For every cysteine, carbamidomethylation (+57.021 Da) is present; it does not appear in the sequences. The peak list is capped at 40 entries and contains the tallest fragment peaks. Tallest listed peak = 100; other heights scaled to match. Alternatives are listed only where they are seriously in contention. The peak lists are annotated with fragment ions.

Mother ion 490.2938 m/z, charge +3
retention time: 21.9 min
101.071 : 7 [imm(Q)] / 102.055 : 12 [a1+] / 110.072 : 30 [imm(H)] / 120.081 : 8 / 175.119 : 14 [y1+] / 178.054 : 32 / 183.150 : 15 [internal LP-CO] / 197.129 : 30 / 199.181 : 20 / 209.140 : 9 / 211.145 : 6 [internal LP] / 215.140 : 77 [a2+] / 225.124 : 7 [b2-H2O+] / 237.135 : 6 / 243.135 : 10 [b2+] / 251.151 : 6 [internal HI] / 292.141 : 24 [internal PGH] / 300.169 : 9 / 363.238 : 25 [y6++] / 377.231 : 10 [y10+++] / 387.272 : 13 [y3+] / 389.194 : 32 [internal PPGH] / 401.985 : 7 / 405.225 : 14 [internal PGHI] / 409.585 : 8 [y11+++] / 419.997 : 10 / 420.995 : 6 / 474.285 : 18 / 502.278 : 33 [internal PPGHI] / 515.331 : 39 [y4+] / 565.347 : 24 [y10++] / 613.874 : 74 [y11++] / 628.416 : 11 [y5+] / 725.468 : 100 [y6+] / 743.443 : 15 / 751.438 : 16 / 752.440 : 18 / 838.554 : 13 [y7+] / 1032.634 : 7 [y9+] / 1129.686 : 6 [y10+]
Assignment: ELPPGHIPIQVIR
Estimated confidence: almost certain
Chemical formula: C68H113N19O17
Theoretical neutral mass: 1467.8562 Da
Error: +2.3 ppm
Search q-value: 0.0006
From protein: BAG family molecular chaperone regulator 3 (BAG3, O95817)
Location: 331-343
Termini: one end was not made by the enzyme
Order not fixed by the main ion series: E1-L2, G5-H6, V11-I12

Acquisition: Sample species: Homo sapiens. Sample conditions: strain: HEK293; material: cells; genotype: BAG3-FLAG + CaMKIIβ(D-S)-Myc overexpression; extract: anti-FLAG immunoprecipitate, BAG3 gel band, trypsin digest. Digestion enzyme: trypsin. The peptide ions were fragmented by HCD; the mass spectrometer was Q Exactive.